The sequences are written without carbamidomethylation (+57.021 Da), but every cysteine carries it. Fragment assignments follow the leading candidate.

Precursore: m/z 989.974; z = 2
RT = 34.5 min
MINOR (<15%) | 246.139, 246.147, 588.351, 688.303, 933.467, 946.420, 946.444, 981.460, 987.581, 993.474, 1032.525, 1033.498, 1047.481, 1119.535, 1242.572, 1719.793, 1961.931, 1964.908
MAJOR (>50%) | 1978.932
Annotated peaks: y8 946.444, y9 +T 1047.481, b9 1033.498, precursor-NH3++ 981.460, precursor 1978.932
Top candidate: LFYSNLGHTPSTWNDAR
Probability correct: 60%
Next best: -
Neutral mass: 1977.933 Da

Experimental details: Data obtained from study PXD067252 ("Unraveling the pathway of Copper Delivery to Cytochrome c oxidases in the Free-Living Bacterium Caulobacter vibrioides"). The biological material was derived from Caulobacter vibrioides NA1000. Recorded for this sample: strain: NA1000; material: whole cells. Protease for the digest: trypsin. Acquisition was done on timsTOF Pro.